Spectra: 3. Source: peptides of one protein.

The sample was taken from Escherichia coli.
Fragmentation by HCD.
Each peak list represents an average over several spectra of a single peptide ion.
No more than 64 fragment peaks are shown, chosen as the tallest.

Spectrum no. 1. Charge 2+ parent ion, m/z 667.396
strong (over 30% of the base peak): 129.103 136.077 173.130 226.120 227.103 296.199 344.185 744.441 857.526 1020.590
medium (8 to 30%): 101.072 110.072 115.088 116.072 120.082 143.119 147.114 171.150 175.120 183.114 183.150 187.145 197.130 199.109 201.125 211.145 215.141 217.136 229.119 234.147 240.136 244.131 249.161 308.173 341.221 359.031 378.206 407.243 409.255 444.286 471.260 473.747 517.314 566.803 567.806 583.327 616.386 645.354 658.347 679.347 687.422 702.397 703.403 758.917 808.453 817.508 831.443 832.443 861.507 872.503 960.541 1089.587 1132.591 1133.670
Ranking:
1. VTLYLGAVAATVR (firm, 99%)
Peak annotations: 136.077 = immonium Y; 173.130 = a2; 175.120 = y1; 183.114 = b2-H2O; 201.125 = b2; 226.120 = int. AAT-H2O; 244.131 = int. AAT; 296.199 = b3-H2O; 341.221 = int. LGAV; 378.206 = int. TLY; 517.314 = y5; 616.386 = y6; 687.422 = y7; 744.441 = y8; 857.526 = y9; 1020.590 = y10; 1133.670 = y11

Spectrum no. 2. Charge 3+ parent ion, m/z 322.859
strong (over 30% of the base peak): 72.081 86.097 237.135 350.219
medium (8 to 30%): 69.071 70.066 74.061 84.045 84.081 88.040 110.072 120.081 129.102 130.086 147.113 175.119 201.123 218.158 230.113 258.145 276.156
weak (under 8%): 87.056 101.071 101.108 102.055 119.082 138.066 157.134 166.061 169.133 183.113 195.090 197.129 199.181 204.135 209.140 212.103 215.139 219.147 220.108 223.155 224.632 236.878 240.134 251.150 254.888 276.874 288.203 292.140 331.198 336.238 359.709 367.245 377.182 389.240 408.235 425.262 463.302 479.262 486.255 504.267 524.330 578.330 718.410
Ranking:
1. VHIIN[Deamidated]LEK (firm, 99%)
Peak annotations: 72.081 = immonium V; 74.061 = y1²⁺; 84.045 = immonium E-H2O; 84.081 = immonium K-NH3; 86.097 = immonium L/I; 101.108 = immonium K; 102.055 = immonium E; 110.072 = immonium H; 129.102 = y1-H2O; 130.086 = y1-NH3; 147.113 = y1; 209.140 = a2; 223.155 = int. HI-CO; 237.135 = b2; 251.150 = int. HI; 258.145 = y2-H2O; 276.156 = y2; 350.219 = b3; 389.240 = y3; 463.302 = b4; 479.262 = int. HIIN[Deamidated]; 486.255 = y4-H2O; 504.267 = y4; 578.330 = b5

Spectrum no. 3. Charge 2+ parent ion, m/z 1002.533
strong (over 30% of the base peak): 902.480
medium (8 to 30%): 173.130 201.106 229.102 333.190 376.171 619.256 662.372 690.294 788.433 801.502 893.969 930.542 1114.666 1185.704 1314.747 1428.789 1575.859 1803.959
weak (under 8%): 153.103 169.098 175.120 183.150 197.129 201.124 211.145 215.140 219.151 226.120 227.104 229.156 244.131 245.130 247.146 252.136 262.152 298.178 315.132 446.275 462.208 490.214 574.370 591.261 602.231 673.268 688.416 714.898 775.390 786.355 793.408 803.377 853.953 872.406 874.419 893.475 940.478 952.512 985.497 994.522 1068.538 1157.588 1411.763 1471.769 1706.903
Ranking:
1. TVPMFNEALAELNKIASR (firm, 99%)
Peak annotations: 173.130 = a2; 175.120 = y1; 197.129 = int. VP; 201.106 = int. PM-CO; 201.124 = b2; 229.102 = int. PM; 262.152 = y2; 298.178 = b3; 315.132 = int. NEA; 333.190 = y3; 376.171 = int. PMF; 446.275 = y4; 462.208 = int. FNEA; 490.214 = int. PMFN; 574.370 = y5; 619.256 = int. PMFNE; 688.416 = y6; 690.294 = int. PMFNEA; 714.898 = y13²⁺; 788.433 = y14²⁺; 801.502 = y7; 853.953 = y15²⁺; 872.406 = b8-H2O; 893.475 = y16-H2O²⁺; 893.969 = y16-NH3²⁺; 902.480 = y16²⁺; 930.542 = y8; 1114.666 = y10; 1185.704 = y11; 1314.747 = y12; 1411.763 = y13-NH3; 1428.789 = y13; 1575.859 = y14; 1706.903 = y15; 1803.959 = y16

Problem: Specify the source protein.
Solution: Small ribosomal subunit protein uS2 (rpsB, P0A7V0).

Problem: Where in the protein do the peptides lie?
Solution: VHIINLEK (38-45), TVPMFNEALAELNKIASR (46-63), VTLYLGAVAATVR (210-222).

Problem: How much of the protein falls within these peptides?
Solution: Sequence coverage is 16% (39 of 241 residues).